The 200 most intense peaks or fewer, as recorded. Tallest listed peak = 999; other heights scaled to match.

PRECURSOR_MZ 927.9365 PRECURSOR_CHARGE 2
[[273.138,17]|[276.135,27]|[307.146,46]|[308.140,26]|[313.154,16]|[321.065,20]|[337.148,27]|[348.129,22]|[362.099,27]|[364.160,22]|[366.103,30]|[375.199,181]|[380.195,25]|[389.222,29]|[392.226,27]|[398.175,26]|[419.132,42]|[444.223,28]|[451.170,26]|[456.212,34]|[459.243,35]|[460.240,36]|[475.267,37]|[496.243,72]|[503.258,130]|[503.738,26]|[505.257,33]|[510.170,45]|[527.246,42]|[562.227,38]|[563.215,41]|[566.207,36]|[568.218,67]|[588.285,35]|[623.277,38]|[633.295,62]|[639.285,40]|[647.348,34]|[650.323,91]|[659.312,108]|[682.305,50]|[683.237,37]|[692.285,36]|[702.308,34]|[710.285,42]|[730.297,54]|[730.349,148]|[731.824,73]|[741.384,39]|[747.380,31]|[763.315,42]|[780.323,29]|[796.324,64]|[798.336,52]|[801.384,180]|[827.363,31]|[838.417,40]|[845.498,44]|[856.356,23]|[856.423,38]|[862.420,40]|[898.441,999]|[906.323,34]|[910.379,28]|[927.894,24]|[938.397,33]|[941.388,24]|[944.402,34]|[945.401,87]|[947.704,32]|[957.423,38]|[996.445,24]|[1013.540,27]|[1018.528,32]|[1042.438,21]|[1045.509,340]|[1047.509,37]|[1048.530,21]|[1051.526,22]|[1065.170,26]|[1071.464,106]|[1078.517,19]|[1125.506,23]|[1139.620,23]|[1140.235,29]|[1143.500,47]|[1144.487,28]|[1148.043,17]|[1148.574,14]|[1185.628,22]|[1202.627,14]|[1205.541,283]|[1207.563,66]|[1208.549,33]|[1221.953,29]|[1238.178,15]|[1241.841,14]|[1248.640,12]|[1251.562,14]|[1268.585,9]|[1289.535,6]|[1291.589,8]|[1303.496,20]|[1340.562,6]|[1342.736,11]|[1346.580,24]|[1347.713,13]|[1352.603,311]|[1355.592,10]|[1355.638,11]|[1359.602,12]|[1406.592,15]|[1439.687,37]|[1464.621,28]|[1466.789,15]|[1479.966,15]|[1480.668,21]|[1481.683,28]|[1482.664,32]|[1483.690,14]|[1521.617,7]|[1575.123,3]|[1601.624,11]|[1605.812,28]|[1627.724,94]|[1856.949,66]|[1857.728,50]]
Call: NLFQFC[+57.0215]FPAAYYASR
Chance of being right: 99%
Lower-ranked matches: none
Mods: carbamidomethylation on C6; Formula: C88H119N21O22S; Monoisotopic mass: 1853.8559 Da; Precursor mass error: +1.4 ppm; Matched intensity: 50%; Bond coverage: 10 of 14; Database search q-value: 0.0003; Source protein: Glucose-6-phosphatase 3 (G6pc3, Q6NSQ9); Position in protein: 37-51; Organism: Mus musculus; Order taken from the database: N1-L2, Y12-R15
Annotated peaks: b3 = 375.199, a4 = 475.267, y4 = 496.243, b4 = 503.258, b5-NH3 = 633.295, b5 = 650.323, y5 = 659.312, y6 = 730.349, y12-H2O^2 = 731.824, y7 = 801.384, y8 = 898.441, b7 = 957.423, y9 = 1045.509, b9 = 1125.506, y10 = 1205.541, y11 = 1352.603, b11 = 1359.602, y12 = 1480.668, y12 13C = 1481.683, y13 = 1627.724

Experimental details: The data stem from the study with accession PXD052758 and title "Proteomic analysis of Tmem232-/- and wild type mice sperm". Sample: Mus musculus. Conditions of this sample: material: sperm from caudal epididymis; time: 8 weeks old; multiplexed genotypes: Tmem232 knockout and wild type. Protease: trypsin. Measured on timsTOF Pro. Fragment m/z values are singly charged equivalents where a charge could be assigned, and as recorded otherwise.